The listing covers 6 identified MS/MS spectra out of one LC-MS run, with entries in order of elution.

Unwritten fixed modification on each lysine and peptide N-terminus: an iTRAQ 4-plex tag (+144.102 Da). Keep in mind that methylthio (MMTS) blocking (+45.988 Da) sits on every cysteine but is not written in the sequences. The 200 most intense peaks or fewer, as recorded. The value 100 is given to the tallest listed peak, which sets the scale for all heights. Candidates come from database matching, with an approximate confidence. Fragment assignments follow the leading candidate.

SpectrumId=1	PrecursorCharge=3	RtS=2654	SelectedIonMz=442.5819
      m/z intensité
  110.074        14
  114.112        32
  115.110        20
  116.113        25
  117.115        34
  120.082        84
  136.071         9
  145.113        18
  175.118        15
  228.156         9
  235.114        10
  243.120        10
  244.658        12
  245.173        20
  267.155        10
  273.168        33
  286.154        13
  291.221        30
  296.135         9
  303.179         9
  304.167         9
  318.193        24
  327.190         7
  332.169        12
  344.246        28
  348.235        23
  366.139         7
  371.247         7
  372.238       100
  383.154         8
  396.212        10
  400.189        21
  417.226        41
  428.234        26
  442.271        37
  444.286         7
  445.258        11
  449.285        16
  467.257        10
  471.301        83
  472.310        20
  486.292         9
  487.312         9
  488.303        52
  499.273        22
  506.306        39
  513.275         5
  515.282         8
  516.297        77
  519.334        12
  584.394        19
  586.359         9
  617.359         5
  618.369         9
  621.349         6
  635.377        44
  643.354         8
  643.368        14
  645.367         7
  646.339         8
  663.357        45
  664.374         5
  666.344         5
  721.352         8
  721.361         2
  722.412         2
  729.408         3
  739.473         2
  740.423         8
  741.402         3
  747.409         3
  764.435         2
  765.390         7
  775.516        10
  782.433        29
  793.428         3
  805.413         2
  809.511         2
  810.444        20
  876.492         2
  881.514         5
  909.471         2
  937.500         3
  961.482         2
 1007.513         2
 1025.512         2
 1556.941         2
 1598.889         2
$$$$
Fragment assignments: tag reporter 114.11, tag reporter 115.11, tag reporter 116.11, tag reporter 117.12, Imm-F 120.08, y1 175.12, y2-NH3 286.15, y2 303.18, y3-NH3 400.19, y3 417.23, b3-NH3 428.23, b3 445.26, a4 488.30, b4-NH3 499.27, b4 516.30, b5-H2O 645.37, b5-NH3 646.34, b5 663.36, b6 810.44, y9-H2O 1007.51, y9 1025.51
Best candidate: RSGAFFVNQR, probability 0.90

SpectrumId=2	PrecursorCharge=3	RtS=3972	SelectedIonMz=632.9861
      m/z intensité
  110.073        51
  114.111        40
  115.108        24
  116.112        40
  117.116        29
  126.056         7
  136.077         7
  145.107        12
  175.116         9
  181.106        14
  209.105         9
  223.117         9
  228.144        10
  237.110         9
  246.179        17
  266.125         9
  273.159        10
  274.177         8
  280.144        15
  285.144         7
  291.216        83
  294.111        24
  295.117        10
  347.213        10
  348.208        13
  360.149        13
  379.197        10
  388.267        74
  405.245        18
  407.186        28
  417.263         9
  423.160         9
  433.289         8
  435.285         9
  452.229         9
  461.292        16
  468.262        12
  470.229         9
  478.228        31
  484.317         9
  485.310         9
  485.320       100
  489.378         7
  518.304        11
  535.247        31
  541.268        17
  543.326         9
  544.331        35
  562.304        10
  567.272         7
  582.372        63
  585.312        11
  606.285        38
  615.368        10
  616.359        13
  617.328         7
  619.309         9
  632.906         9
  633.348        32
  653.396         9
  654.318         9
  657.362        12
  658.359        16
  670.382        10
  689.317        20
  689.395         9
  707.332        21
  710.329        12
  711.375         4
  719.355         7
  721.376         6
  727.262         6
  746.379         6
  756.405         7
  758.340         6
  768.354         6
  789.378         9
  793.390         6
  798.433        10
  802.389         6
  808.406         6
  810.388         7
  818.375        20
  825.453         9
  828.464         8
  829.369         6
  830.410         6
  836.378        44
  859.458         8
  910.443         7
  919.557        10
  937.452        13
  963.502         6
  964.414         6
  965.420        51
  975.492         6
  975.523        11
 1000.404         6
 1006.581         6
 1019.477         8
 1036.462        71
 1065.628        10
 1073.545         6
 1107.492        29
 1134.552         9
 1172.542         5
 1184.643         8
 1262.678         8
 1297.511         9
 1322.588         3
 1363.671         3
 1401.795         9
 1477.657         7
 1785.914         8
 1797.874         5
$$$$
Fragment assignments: Imm-H 110.07, tag reporter 114.11, tag reporter 115.11, tag reporter 116.11, tag reporter 117.12, int. AH-CO 181.11, int. AH 209.11, y1 291.22, b1 294.11, b1 13C 295.12, a2 379.20, y2 388.27, b2 407.19, b3 478.23, y3 485.32, b4 535.25, y4 582.37, b5 606.29, b6-H2O 689.32, b6 707.33, b7-H2O 818.38, b7 836.38, b8 965.42, b9 1036.46, b10 1107.49
Best candidate: CLAGATEEAAHAPPPK, probability 0.99

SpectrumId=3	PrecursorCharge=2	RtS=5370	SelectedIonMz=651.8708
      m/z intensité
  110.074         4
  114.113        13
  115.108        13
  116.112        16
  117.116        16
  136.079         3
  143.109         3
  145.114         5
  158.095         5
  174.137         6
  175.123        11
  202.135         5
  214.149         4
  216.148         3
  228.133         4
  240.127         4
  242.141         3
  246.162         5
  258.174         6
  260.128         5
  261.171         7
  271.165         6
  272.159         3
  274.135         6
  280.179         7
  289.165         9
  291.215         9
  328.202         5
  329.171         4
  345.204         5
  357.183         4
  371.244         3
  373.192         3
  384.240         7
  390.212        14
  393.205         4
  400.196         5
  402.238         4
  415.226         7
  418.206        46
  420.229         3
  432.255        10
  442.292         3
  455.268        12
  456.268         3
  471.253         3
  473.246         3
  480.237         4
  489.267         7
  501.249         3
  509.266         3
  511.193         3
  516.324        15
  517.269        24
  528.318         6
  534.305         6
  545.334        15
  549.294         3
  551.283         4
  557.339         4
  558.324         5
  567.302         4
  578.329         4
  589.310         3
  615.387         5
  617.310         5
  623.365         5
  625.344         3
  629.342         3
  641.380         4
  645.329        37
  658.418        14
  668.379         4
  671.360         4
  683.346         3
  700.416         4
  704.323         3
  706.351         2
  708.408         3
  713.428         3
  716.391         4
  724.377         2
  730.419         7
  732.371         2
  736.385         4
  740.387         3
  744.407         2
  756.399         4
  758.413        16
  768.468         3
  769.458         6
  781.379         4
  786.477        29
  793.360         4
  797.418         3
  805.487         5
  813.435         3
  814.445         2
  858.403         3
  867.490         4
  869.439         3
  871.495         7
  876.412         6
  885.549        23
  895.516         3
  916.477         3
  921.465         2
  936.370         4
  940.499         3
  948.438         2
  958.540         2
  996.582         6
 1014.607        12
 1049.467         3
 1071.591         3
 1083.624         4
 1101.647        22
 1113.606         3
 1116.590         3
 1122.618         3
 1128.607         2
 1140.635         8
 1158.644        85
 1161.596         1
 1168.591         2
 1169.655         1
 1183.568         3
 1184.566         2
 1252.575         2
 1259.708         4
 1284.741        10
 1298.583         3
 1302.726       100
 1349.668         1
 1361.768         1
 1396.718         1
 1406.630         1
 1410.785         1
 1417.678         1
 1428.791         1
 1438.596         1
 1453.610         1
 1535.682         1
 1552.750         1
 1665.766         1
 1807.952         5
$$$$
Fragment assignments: tag reporter 114.11, tag reporter 115.11, tag reporter 116.11, tag reporter 117.12, y1-NH3 158.10, a1 174.14, a2 261.17, b2 289.17, y3-NH3 328.20, a3 390.21, b3-H2O 400.20, y4-NH3 415.23, b3 418.21, y4 432.26, b4 517.27, y5-NH3 528.32, y5 545.33, b5 645.33, y6 658.42, a6 730.42, b6 758.41, y7-H2O 768.47, y7-NH3 769.46, y7 786.48, b7 871.50, y8 885.55, b8 958.54, y9-H2O 996.58, y9 1014.61, y10-H2O 1083.62, y10 1101.65
Best candidate: GSEVQILSGLR, probability 0.99

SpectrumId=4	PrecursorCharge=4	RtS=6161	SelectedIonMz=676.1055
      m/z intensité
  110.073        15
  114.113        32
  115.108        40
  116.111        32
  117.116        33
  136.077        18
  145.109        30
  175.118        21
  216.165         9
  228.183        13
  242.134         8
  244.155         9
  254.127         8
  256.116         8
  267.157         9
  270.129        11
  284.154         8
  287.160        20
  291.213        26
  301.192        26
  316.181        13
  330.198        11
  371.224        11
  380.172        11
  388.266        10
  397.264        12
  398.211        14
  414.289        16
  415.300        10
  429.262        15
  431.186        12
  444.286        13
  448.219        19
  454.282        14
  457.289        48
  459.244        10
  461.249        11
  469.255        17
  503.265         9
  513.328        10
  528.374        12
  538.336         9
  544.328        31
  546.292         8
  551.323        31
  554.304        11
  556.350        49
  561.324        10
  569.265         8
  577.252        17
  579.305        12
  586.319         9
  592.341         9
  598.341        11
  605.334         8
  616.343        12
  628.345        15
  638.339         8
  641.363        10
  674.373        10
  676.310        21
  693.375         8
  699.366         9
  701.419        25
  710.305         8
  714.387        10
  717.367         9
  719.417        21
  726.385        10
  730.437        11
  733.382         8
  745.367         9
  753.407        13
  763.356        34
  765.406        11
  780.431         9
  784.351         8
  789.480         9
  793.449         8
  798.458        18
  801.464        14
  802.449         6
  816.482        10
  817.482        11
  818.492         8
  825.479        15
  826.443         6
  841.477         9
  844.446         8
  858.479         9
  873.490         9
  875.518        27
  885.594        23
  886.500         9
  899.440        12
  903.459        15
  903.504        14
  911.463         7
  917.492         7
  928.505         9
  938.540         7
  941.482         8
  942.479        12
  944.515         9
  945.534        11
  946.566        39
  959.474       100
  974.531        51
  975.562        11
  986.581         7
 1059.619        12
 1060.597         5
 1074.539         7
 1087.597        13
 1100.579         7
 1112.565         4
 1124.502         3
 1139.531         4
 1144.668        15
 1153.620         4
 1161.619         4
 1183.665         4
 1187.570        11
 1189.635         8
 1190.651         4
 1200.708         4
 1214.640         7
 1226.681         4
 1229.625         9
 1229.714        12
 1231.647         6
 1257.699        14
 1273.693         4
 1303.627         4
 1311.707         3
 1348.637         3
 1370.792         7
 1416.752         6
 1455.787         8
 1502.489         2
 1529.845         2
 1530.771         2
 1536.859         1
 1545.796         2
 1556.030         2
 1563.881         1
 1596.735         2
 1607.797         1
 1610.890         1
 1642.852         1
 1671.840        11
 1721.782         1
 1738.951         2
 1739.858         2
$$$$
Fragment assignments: tag reporter 114.11, tag reporter 115.11, tag reporter 116.11, tag reporter 117.12, Imm-Y 136.08, tag ion 145.11, y1 291.21, y2 454.28, b3 457.29, b4-H2O 538.34, y3 551.32, b4 556.35, y7-NH3^2 586.32, b5-H2O 701.42, y4 714.39, b5 719.42, b6-NH3 801.46, y14^2 942.48, y5 986.58, b10 1214.64, y19^2 1229.63, y9 1416.75
Best candidate: VVNVYVPNGQALDSDKYPYK, probability 0.90

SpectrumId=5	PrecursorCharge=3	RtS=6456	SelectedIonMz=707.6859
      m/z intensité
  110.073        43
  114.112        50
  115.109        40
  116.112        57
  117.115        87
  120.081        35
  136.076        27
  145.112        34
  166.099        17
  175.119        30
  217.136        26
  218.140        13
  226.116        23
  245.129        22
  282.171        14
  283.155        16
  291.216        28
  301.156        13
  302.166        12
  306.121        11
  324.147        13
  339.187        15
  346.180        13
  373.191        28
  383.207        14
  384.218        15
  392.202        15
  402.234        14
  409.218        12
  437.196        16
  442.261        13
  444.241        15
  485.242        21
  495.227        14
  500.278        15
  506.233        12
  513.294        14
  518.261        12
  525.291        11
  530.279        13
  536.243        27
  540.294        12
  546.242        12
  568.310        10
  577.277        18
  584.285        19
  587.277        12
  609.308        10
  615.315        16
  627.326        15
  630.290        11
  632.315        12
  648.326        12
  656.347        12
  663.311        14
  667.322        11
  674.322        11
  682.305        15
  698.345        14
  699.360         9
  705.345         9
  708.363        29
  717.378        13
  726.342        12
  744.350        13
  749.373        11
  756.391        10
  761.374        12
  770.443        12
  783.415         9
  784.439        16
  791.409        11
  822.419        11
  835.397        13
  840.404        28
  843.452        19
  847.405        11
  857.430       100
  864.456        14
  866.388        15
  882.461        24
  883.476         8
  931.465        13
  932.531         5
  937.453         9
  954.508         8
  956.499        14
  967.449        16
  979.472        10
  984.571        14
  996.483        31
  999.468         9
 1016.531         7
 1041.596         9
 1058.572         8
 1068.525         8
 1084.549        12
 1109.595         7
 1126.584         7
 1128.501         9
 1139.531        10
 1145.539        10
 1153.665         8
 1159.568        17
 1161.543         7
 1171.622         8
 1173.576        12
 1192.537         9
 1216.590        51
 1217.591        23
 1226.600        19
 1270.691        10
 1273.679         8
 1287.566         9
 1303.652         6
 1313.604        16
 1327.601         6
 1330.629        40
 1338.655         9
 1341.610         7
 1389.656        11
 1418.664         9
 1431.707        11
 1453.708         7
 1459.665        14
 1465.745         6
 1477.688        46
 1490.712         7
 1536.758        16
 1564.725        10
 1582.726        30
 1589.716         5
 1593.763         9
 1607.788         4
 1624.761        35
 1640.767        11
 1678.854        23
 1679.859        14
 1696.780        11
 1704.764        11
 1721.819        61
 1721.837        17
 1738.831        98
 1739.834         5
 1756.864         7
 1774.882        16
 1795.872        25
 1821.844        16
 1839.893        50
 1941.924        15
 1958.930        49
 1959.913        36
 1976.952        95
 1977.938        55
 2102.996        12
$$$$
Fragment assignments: Imm-H 110.07, tag reporter 114.11, tag reporter 115.11, tag reporter 116.11, tag reporter 117.12, Imm-F 120.08, Imm-Y 136.08, y1 175.12, b1 282.17, b2 383.21, y3 485.24, int. PFFN 506.23, int. PQFY 536.24, b4 627.33, y4 632.32, y10^2 674.32, b5-H2O 756.39, y6-NH3 840.40, y6 857.43, y7-NH3 996.48, y8-NH3 1159.57, y9-NH3 1216.59, y9-NH3 13C 1217.59, y10-NH3 1330.63, y11-NH3 1477.69, y12-NH3 1624.76, y13-NH3 1721.82, y13 1738.83, y13 13C 1739.83, y14-H2O 1821.84, y14 1839.89
Best candidate: HTPFFNGYRPQFYFR, probability 0.99

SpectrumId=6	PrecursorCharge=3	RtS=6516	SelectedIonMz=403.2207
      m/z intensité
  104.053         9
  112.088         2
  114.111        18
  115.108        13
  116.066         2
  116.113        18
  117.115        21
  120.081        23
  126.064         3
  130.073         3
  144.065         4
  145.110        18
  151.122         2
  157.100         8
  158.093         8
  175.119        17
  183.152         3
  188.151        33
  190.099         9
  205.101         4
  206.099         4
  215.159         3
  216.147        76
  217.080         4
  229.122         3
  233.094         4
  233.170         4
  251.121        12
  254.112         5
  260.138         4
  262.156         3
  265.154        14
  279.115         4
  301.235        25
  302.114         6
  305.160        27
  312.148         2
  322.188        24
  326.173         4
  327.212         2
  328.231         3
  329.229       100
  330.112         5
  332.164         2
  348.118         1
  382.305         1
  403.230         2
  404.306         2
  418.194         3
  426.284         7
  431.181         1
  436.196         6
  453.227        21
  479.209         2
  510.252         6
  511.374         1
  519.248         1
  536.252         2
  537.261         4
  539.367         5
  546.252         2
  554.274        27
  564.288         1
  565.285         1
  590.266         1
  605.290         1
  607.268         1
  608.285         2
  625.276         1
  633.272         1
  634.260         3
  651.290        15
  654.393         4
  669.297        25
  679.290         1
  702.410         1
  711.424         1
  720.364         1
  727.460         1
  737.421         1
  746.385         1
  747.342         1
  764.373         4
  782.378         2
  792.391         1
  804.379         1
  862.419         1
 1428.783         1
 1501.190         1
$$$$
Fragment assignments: Imm-M 104.05, Imm-R-NH3 112.09, tag reporter 114.11, tag reporter 115.11, tag reporter 116.11, tag reporter 117.12, Imm-F 120.08, tag ion 145.11, y1-NH3 158.09, y1 175.12, a1 188.15, int. TM-CO 205.10, b1 216.15, int. DT 217.08, int. TM 233.09, int. MF-CO 251.12, int. MF 279.12, a2 301.24, y2-NH3 305.16, y2 322.19, int. PLD 326.17, b2 329.23, b3 426.28, y3-NH3 436.20, y3 453.23, a4 511.37, b4 539.37, y4 554.27, y5-H2O 651.29, b5 654.39, y5 669.30, b6-H2O 737.42, y6-H2O 764.37, y6 782.38, y7-NH3 862.42
Best candidate: AIPLDTMFR, probability 0.99

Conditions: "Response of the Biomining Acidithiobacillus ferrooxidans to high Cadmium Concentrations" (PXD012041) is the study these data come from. The analysed material came from Acidithiobacillus ferrooxidans ATCC 53993. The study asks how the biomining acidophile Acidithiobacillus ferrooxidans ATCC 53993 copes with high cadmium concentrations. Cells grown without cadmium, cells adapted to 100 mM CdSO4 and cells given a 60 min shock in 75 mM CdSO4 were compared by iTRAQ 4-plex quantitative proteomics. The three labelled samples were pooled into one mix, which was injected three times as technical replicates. Sample conditions: strain: ATCC 53993; material: cells; itraq mix: control (114), adapted to 100 mM CdSO4 (115), 60 min shock in 75 mM CdSO4 (116). The proteins underwent trypsin digestion. Instrument of acquisition: TripleTOF 5600.